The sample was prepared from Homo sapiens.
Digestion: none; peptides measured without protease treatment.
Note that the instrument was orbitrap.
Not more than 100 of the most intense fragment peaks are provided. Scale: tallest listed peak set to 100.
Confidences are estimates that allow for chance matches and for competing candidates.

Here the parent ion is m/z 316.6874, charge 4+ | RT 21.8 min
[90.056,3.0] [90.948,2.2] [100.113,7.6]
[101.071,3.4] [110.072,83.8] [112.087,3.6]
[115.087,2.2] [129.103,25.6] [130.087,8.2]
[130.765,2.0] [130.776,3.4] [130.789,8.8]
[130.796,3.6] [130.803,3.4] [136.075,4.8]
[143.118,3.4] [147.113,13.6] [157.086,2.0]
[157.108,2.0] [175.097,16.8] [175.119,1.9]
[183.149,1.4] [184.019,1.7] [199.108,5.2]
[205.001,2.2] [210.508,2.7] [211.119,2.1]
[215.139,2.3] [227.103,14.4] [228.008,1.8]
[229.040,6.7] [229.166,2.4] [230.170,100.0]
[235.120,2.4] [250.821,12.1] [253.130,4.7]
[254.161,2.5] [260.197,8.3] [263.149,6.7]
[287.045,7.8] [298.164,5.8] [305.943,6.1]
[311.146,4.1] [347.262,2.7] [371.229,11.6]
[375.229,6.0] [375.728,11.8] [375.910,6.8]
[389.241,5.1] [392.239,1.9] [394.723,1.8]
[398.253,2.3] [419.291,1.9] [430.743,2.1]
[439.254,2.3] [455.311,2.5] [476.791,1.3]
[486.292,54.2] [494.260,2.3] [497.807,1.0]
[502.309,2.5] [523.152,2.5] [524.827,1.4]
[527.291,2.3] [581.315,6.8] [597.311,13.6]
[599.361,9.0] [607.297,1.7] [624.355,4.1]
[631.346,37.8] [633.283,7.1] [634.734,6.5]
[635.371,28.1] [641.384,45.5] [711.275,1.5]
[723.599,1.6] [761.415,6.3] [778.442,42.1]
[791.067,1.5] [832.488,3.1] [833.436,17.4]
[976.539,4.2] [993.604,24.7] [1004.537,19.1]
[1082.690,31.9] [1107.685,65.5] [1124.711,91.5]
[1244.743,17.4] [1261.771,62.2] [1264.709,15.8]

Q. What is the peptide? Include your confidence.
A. RIQSRHPELK
Conf.: 99%

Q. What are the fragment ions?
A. 101.071 = immonium Q; 110.072 = immonium H; 112.087 = immonium R-17; 129.103 = y1-18; 130.087 = y1-17; 147.113 = y1; 260.197 = y2; 371.229 = y3-18; 389.241 = y3; 398.253 = b3; 486.292 = y4; 494.260 = b8-17^2; 624.355 = b5-17; 641.384 = b5; 761.415 = b6-17; 778.442 = b6; 976.539 = y8-18; 1004.537 = b8

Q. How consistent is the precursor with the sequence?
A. Calc. m/z 316.6875, error -0.2 ppm.

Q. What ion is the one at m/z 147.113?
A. The ion y1 accounts for m/z 147.113: the last residue (K), charge 1+.